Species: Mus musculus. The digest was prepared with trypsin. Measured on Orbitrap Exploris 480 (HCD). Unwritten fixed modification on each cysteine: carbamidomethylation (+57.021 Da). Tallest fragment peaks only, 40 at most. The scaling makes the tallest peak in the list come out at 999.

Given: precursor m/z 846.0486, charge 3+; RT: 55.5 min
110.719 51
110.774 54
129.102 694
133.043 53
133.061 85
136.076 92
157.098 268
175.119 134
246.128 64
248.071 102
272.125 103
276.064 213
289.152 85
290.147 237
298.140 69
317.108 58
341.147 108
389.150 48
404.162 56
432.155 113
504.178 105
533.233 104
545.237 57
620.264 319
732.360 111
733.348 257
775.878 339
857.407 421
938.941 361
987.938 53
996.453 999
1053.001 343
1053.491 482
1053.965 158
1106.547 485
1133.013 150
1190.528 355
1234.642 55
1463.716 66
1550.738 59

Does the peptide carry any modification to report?
Yes. What should be reported: deamidation on N3.

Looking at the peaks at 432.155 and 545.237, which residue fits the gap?
Gap: 113.082 | Match: leucine or isoleucine (L/I) | Residue mass: 113.084

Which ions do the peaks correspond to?
- a2, 129.10
- C(cam) immonium, 133.04
- Y immonium, 136.08
- b2, 157.10
- y1, 175.12
- internal N(deam)C-CO, 248.07
- b3, 272.13
- internal N(deam)C, 276.06
- y2, 290.15
- internal SGGD, 317.11
- internal N(deam)CI, 389.15
- a4, 404.16
- b4, 432.16
- internal N(deam)CID, 504.18
- y5, 533.23
- b5, 545.24
- y6, 620.26
- y14++, 732.36
- y7, 733.35
- y15++, 775.88
- y16++, 857.41
- y17++, 938.94
- y18-NH3++, 987.94
- y18++, 996.45
- y19++, 1053.00
- y10, 1106.55
- y20++, 1133.01
- y21++, 1190.53
- y11, 1234.64
- y14, 1463.72
- y15, 1550.74

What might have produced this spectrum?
{"GVN(deam)CIDYYSGGDKPYLISGADDR": 0.99}

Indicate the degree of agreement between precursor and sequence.
Computed m/z 846.0481, giving +0.6 ppm error.

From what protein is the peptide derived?
Coatomer subunit beta' (Copb2, O55029), residues 187 to 209.

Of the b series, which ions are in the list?
b2, b3, b4 and b5.